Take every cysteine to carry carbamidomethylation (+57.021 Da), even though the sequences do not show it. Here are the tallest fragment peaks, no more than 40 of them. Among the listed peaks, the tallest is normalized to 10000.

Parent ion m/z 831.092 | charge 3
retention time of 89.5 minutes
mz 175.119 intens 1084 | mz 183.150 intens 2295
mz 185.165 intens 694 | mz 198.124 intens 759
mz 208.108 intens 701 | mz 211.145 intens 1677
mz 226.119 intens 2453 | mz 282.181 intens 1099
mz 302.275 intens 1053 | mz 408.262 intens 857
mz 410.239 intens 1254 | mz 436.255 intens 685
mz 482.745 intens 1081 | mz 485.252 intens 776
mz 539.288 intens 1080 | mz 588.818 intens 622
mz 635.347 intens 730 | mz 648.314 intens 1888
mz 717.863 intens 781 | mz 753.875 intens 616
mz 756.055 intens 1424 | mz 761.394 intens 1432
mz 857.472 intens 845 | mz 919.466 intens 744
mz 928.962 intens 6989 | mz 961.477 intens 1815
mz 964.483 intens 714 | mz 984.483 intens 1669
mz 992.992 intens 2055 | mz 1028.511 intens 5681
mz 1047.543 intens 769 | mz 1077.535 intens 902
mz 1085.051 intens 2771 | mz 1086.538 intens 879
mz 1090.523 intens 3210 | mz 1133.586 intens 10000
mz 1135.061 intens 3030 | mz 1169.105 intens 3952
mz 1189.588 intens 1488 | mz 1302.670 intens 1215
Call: GPAPLAQPGREDIVEEALYYFR
Probability correct: 99%
Could also be: n/a
Mods: none
Elemental formula: C114H171N29O34
Monoisotopic mass: 2490.2543 Da
Backbone bonds with an ion: 14 of 21
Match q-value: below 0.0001
Protein: Actin-related protein 2/3 complex subunit 3 (Esi_0096_0013, D7G978)
Residues: 35-56
Taxon: Ectocarpus siliculosus
Neutral mass: 2490.254 Da
Order not shown by the fragments: G1-P2, P8-D12, E16-A17, Y20-F21
Fragment matches: 175.119 y1, 183.150 internal PL-CO, 198.124 a3, 208.108 b3-H2O, 211.145 internal PL, 226.119 b3, 282.181 internal APL, 408.262 a5, 410.239 internal PLAQ, 436.255 b5, 485.252 y3, 635.347 b7, 648.314 y4, 756.055 y19+++, 761.394 y5, 928.962 y15++, 961.477 y7, 984.483 y16-NH3++, 992.992 y16++, 1028.511 y17++, 1085.051 y18++, 1090.523 y8, 1133.586 y19++, 1169.105 y20++, 1189.588 b12, 1302.670 b13

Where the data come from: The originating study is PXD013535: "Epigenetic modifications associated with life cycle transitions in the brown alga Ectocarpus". Organism(s): Ectocarpus siliculosus. Conditions of this sample: strain: Ec32; material: histones from isolated nuclei; extract: acid-extracted histones, SDS-PAGE gel band, protease digest. The peptides come from proteins digested with trypsin. Spectra were acquired by HCD fragmentation; the instrument was Q Exactive HF-X.